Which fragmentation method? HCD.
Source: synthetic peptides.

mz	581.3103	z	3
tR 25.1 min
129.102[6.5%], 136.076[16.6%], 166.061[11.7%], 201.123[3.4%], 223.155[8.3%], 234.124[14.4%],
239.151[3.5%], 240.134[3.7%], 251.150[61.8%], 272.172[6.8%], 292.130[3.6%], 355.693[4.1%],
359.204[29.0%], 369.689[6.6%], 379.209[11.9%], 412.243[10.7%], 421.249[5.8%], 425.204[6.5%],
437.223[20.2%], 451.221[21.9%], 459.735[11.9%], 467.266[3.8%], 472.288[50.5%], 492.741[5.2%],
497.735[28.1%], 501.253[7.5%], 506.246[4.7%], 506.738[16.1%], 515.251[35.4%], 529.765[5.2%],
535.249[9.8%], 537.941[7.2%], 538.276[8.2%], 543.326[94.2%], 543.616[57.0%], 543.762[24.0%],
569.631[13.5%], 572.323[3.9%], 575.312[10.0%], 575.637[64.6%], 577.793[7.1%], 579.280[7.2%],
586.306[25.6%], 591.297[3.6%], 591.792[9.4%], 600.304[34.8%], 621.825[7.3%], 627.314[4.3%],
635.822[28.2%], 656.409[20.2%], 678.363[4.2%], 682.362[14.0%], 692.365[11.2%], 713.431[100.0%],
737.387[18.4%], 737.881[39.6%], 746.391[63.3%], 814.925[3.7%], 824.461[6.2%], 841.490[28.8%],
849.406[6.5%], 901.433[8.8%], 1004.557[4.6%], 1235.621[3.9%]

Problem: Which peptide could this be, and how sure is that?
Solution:
- LHQKC(+57.02)AYQGLALSPR - 0.99

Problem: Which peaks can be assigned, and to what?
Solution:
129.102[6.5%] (unknown), 136.076[16.6%] (Y immonium), 166.061[11.7%] (unknown), 201.123[3.4%] (internal-LS), 223.155[8.3%] (a2), 234.124[14.4%] (unknown),
239.151[3.5%] (unknown), 240.134[3.7%] (unknown), 251.150[61.8%] (b2), 272.172[6.8%] (y2), 292.130[3.6%] (internal-YQ), 355.693[4.1%] (unknown),
359.204[29.0%] (y3), 369.689[6.6%] (b6^2), 379.209[11.9%] (b3), 412.243[10.7%] (y8-H2O^2), 421.249[5.8%] (y8^2), 425.204[6.5%] (unknown),
437.223[20.2%] (unknown), 451.221[21.9%] (b7^2), 459.735[11.9%] (unknown), 467.266[3.8%] (unknown), 472.288[50.5%] (y4), 492.741[5.2%] (unknown),
497.735[28.1%] (unknown), 501.253[7.5%] (unknown), 506.246[4.7%] (b8-H2O^2), 506.738[16.1%] (b8-NH3^2), 515.251[35.4%] (b8^2), 529.765[5.2%] (unknown),
535.249[9.8%] (b9-NH3^2), 537.941[7.2%] (unknown), 538.276[8.2%] (unknown), 543.326[94.2%] (y5), 543.616[57.0%] (y14^3), 543.762[24.0%] (b9^2),
569.631[13.5%] (unknown), 572.323[3.9%] (unknown), 575.312[10.0%] (p-H2O^3), 575.637[64.6%] (p-NH3^3), 577.793[7.1%] (unknown), 579.280[7.2%] (unknown),
586.306[25.6%] (unknown), 591.297[3.6%] (b10-H2O^2), 591.792[9.4%] (b10-NH3^2), 600.304[34.8%] (b10^2), 621.825[7.3%] (unknown), 627.314[4.3%] (b11-NH3^2),
635.822[28.2%] (b11^2), 656.409[20.2%] (y6), 678.363[4.2%] (unknown), 682.362[14.0%] (y12^2), 692.365[11.2%] (b12^2), 713.431[100.0%] (y7),
737.387[18.4%] (y13-H2O^2), 737.881[39.6%] (y13-NH3^2), 746.391[63.3%] (y13^2), 814.925[3.7%] (y14^2), 824.461[6.2%] (y8-NH3), 841.490[28.8%] (y8),
849.406[6.5%] (unknown), 901.433[8.8%] (b7), 1004.557[4.6%] (y9), 1235.621[3.9%] (y11)